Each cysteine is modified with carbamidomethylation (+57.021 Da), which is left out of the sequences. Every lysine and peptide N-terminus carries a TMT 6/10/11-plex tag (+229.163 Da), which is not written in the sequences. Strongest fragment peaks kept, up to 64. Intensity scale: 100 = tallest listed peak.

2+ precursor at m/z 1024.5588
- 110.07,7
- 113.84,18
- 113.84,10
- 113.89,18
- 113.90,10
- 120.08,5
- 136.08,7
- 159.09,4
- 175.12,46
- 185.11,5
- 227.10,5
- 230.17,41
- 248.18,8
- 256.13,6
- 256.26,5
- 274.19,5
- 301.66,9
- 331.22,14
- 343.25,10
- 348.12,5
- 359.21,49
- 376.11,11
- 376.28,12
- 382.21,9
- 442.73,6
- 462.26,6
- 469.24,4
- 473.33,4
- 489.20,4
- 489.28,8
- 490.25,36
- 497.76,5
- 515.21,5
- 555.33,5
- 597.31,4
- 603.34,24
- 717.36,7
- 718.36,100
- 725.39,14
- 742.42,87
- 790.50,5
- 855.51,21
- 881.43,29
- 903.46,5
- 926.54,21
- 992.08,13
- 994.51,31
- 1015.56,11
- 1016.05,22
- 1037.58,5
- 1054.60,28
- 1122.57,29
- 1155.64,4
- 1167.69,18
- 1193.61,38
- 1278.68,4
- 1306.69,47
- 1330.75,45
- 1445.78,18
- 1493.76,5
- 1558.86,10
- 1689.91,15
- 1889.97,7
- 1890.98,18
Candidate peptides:
  EMLDYLQALPGVQSVR, firm, 99%
Elemental formula: C88[13C]4H151N22[15N]O27S
Precursor mass error: +2.7 ppm
Intensity explained: 77%
Cleavages seen: 12 of 15
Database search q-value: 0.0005
Order not fixed by the main ion series: P10-V12, Q13-S14
Matched peaks:
imm. Y 136.08
y1 175.12
cleaved tag 230.17
y2 274.19
a1 331.22
b1 359.21
int PGVQ 382.21
a2 462.26
int PGVQS 469.24
y4 489.28
b2 490.25
b3 603.34
b4 718.36
y7-NH3 725.39
y7 742.42
y8 855.51
b5 881.43
y9 926.54
b6 994.51
prec-H2O(2+) 1015.56
prec-NH3(2+) 1016.05
y10-NH3 1037.58
y10 1054.60
b7 1122.57
y11 1167.69
b8 1193.61
b9 1306.69
y12 1330.75
y13 1445.78
y14 1558.86
y15 1689.91

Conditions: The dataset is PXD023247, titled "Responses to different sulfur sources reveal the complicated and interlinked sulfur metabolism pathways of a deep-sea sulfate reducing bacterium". Organism(s): Oceanidesulfovibrio marinus. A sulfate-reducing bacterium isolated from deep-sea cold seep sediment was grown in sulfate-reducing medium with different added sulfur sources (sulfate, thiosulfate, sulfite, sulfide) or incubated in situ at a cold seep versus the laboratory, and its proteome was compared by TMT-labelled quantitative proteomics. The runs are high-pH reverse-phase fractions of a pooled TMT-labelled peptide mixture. Proteins were cut into peptides with trypsin. Spectra from Q Exactive Plus, fragmentation method HCD.